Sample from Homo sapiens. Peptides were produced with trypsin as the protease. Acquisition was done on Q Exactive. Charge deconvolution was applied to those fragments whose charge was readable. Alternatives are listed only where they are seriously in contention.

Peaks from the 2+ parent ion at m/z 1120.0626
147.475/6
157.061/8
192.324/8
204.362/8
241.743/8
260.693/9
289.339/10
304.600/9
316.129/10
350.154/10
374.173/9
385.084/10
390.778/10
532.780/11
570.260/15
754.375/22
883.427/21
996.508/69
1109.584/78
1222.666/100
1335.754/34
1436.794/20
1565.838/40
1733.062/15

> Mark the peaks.
y4 at 570.260, y6 at 754.375, y7 at 883.427, y8 at 996.508, y9 at 1109.584, y10 at 1222.666, y11 at 1335.754, y12 at 1436.794, y13 at 1565.838, b2 at 316.129, int. LEM at 374.173

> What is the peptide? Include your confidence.
EWTEQETLLLLEALEMYK (confident)

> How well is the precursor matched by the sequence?
The m/z calculates to 1120.0638, so the error is -1.0 ppm.